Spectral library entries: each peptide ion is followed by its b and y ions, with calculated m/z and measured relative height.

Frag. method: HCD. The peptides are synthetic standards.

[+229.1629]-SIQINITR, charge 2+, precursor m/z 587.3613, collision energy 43
m/z 175.119: 81.0 y1
m/z 276.167: 10.0 y2
m/z 317.202: 40.0 b1
m/z 389.251: 8.0 y3
m/z 430.286: 45.0 b2
m/z 503.294: 10.0 y4
m/z 558.345: 100.0 b3
m/z 616.378: 11.0 y5
m/z 671.429: 32.0 b4
m/z 744.436: 9.0 y6
m/z 785.472: 52.0 b5
m/z 857.520: 11.0 y7
m/z 898.556: 4.0 b6

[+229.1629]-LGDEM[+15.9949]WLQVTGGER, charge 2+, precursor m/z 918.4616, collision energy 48
m/z 175.119: 64.0 y1
m/z 304.162: 5.0 y2
m/z 343.254: 32.0 b1
m/z 361.183: 8.0 y3
m/z 400.276: 18.0 b2
m/z 418.204: 30.0 y4
m/z 515.303: 100.0 b3
m/z 519.252: 9.0 y5
m/z 618.321: 6.0 y6
m/z 644.345: 46.0 b4
m/z 746.379: 4.0 y7
m/z 791.381: 6.0 b5
m/z 859.463: 10.0 y8
m/z 1045.542: 4.0 y9

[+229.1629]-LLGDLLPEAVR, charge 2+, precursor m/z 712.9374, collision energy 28
m/z 175.119: 45.0 y1
m/z 343.254: 70.0 b1
m/z 345.224: 46.0 y3
m/z 456.338: 42.0 b2
m/z 513.360: 9.0 b3
m/z 571.320: 23.0 y5
m/z 628.387: 95.0 b4
m/z 684.404: 14.0 y6
m/z 741.471: 27.0 b5
m/z 797.488: 100.0 y7
m/z 854.555: 70.0 b6
m/z 912.515: 6.0 y8
m/z 969.536: 34.0 y9
m/z 1080.650: 30.0 b8
m/z 1082.620: 55.0 y10
m/z 1151.687: 11.0 b9
m/z 1250.756: 16.0 b10

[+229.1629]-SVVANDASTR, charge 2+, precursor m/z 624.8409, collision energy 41
m/z 175.119: 57.0 y1
m/z 276.167: 4.0 y2
m/z 317.202: 35.0 b1
m/z 363.199: 3.0 y3
m/z 416.271: 37.0 b2
m/z 434.236: 100.0 y4
m/z 515.339: 46.0 b3
m/z 549.263: 4.0 y5
m/z 586.376: 25.0 b4
m/z 663.306: 5.0 y6
m/z 700.419: 13.0 b5
m/z 734.343: 17.0 y7
m/z 815.446: 57.0 b6
m/z 833.411: 20.0 y8
m/z 886.483: 13.0 b7
m/z 932.480: 12.0 y9
m/z 973.515: 4.0 b8

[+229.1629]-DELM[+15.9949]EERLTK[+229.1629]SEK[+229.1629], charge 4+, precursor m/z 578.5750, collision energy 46
m/z 345.197: 55.0 b1
m/z 376.276: 32.0 y1
m/z 440.619: 11.0 y7³⁺
m/z 474.240: 100.0 b2
m/z 475.308: 17.0 y4²⁺
m/z 483.633: 24.0 y8³⁺
m/z 505.318: 13.0 y2
m/z 525.832: 32.0 y5²⁺
m/z 526.647: 4.0 y9³⁺
m/z 582.374: 30.0 y6²⁺
m/z 587.324: 56.0 b3
m/z 592.350: 37.0 y3
m/z 646.008: 1.0 b12³⁺
m/z 734.359: 4.0 b4
m/z 789.467: 3.0 y9²⁺
m/z 968.509: 20.0 b12²⁺

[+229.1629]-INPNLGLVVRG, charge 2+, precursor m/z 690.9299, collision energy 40
m/z 232.140: 14.7 y2
m/z 331.209: 16.0 y3
m/z 343.254: 96.0 b1
m/z 430.277: 13.3 y4
m/z 457.297: 100.0 b2
m/z 543.361: 6.7 y5
m/z 554.350: 5.3 b3
m/z 600.383: 25.3 y6
m/z 653.414: 8.0 b10²⁺
m/z 668.393: 38.7 b4
m/z 713.467: 14.7 y7
m/z 781.477: 14.7 b5
m/z 827.510: 10.7 y8
m/z 838.498: 76.0 b6
m/z 924.562: 84.0 y9
m/z 951.582: 37.3 b7
m/z 1038.605: 68.0 y10
m/z 1050.651: 13.3 b8
m/z 1149.719: 2.7 b9

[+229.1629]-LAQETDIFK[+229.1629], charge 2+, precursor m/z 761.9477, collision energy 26
m/z 343.254: 72.0 b1
m/z 376.276: 48.0 y1
m/z 414.291: 49.0 b2
m/z 523.344: 47.0 y2
m/z 542.350: 32.0 b3
m/z 636.428: 90.0 y3
m/z 671.393: 40.0 b4
m/z 751.455: 21.0 y4
m/z 772.440: 15.0 b5
m/z 852.503: 40.0 y5
m/z 887.467: 100.0 b6
m/z 981.545: 27.0 y6
m/z 1000.551: 35.0 b7
m/z 1109.604: 24.0 y7
m/z 1147.620: 25.0 b8
m/z 1180.641: 56.0 y8

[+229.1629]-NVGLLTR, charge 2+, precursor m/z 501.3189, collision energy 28
m/z 175.119: 100.0 y1
m/z 276.167: 7.0 y2
m/z 344.213: 38.0 b1
m/z 389.251: 9.0 y3
m/z 443.282: 27.0 b2
m/z 500.303: 33.0 b3
m/z 559.356: 39.0 y5
m/z 613.387: 95.0 b4
m/z 658.425: 23.0 y6
m/z 726.471: 96.0 b5
m/z 827.519: 61.0 b6

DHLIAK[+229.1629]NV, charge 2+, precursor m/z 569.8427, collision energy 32
m/z 253.093: 100.0 b2
m/z 366.177: 77.0 b3
m/z 454.282: 13.0 b6²⁺
m/z 479.261: 14.0 b4
m/z 511.303: 6.0 b7²⁺
m/z 512.329: 7.0 y7²⁺
m/z 550.298: 4.0 b5
m/z 589.387: 18.0 y3
m/z 660.424: 58.0 y4
m/z 773.508: 51.0 y5
m/z 886.592: 31.0 y6

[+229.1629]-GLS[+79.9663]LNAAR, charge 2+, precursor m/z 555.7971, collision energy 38
m/z 175.119: 100.0 y1
m/z 246.156: 10.0 y2
m/z 287.192: 20.0 b1
m/z 317.193: 13.0 y3
m/z 400.276: 16.0 b2
m/z 431.236: 10.0 y4
m/z 544.320: 17.0 y5

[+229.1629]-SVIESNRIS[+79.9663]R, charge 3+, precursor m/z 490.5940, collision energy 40
m/z 175.119: 25.0 y1
m/z 317.202: 18.0 b1
m/z 416.271: 100.0 b2
m/z 508.290: 12.0 b7²⁺
m/z 529.355: 54.0 b3
m/z 564.832: 2.0 b8²⁺
m/z 658.397: 36.0 b4
m/z 745.429: 5.0 b5
m/z 859.472: 2.0 b6

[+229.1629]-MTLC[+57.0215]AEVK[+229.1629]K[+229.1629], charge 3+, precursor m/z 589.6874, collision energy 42
m/z 361.211: 91.0 b1
m/z 367.270: 14.0 y2²⁺
m/z 376.276: 100.0 y1
m/z 416.805: 35.0 y3²⁺
m/z 462.258: 73.0 b2
m/z 481.326: 11.0 y4²⁺
m/z 516.845: 16.0 y5²⁺
m/z 575.342: 49.0 b3
m/z 596.860: 35.0 y6²⁺
m/z 653.402: 21.0 y7²⁺
m/z 696.393: 14.0 b8²⁺
m/z 703.926: 36.0 y8²⁺
m/z 733.534: 23.0 y2
m/z 735.373: 33.0 b4
m/z 832.602: 12.0 y3
m/z 935.453: 46.0 b6
m/z 961.645: 10.0 y4
m/z 1032.682: 13.0 y5
m/z 1034.521: 17.0 b7
m/z 1192.712: 14.0 y6
m/z 1305.797: 3.0 y7

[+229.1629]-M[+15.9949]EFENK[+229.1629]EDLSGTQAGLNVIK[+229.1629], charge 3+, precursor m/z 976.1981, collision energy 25
m/z 376.276: 54.5 y1
m/z 489.360: 45.5 y2
m/z 588.428: 9.1 y3
m/z 691.855: 9.1 b7²⁺
m/z 702.471: 27.3 y4
m/z 749.368: 100.0 b8²⁺
m/z 805.910: 27.3 b9²⁺
m/z 849.426: 27.3 b10²⁺
m/z 872.577: 36.4 y6
m/z 928.461: 18.2 b12²⁺
m/z 992.490: 36.4 b13²⁺
m/z 1028.009: 45.5 b14²⁺
m/z 1056.520: 18.2 b15²⁺
m/z 1071.672: 9.1 y8
m/z 1073.118: 18.2 y16²⁺
m/z 1113.062: 27.3 b16²⁺
m/z 1170.083: 18.2 b17²⁺
m/z 1211.173: 18.2 y18²⁺
m/z 1219.617: 36.4 b18²⁺
m/z 1229.741: 9.1 y10
m/z 1276.159: 27.3 b19²⁺
m/z 1429.858: 36.4 y12